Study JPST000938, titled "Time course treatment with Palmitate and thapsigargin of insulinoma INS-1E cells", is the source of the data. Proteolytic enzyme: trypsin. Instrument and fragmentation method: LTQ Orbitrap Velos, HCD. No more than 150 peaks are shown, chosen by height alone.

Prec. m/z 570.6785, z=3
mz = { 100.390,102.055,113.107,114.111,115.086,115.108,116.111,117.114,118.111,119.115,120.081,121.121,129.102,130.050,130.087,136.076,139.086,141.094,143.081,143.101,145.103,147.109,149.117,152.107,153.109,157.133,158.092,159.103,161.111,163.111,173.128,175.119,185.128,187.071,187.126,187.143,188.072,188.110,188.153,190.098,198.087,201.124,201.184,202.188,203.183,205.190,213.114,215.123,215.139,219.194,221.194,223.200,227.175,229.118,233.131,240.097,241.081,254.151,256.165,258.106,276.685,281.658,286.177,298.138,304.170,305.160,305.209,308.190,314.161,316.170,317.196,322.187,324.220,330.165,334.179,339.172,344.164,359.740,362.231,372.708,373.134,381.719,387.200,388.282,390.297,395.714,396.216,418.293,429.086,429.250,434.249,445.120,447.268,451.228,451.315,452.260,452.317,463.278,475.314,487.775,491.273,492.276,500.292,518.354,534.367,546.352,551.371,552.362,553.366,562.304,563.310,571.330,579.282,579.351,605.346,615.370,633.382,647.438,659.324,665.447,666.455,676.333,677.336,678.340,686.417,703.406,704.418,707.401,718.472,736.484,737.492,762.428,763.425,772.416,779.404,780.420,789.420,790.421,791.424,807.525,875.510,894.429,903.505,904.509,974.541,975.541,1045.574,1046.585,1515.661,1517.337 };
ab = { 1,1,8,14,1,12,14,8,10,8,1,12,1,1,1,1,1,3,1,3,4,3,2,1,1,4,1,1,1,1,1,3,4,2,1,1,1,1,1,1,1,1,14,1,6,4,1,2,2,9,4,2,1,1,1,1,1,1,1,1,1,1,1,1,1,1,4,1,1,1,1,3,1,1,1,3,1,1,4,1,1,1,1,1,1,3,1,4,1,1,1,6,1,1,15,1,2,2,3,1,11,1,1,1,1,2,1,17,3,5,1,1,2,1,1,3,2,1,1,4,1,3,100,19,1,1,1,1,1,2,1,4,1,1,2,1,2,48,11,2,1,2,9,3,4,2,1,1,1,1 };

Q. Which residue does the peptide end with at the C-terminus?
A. K (lysine).

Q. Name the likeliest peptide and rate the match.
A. (itraq8)-GEADILAALTK(itraq8) (confidence 99%)

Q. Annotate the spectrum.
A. 102.055: E immonium; 113.107: reporter; 114.111: reporter; 115.086: internal-AA-CO; 115.108: reporter; 116.111: reporter; 117.114: reporter; 118.111: reporter; 119.115: reporter; 121.121: reporter; 143.081: internal-AA; 157.133: internal-LA-CO; 185.128: internal-LA; 187.071: internal-AD; 187.143: internal-LT-CO; 188.072: internal-AD 13C; 201.124: internal-DI-CO; 215.139: internal-LT; 227.175: internal-IL; 229.118: internal-DI; 256.165: internal-LAA; 276.685: y2 2+; 286.177: internal-ALT; 305.209: cleaved tag; 324.220: y3-H2O 2+; 359.740: y4-H2O 2+; 362.231: b1; 451.315: y1; 452.317: y1 13C; 463.278: a2; 491.273: b2; 492.276: b2 13C; 552.362: y2; 553.366: y2 13C; 562.304: b3; 563.310: b3 13C; 647.438: y3-H2O; 659.324: b4-H2O; 665.447: y3; 666.455: y3 13C; 677.336: b4; 678.340: b4 13C; 718.472: y4-H2O; 736.484: y4; 737.492: y4 13C; 762.428: a5; 763.425: a5 13C; 772.416: b5-H2O; 790.421: b5; 791.424: b5 13C; 807.525: y5; 875.510: a6; 903.505: b6; 904.509: b6 13C; 974.541: b7; 975.541: b7 13C; 1045.574: b8; 1046.585: b8 13C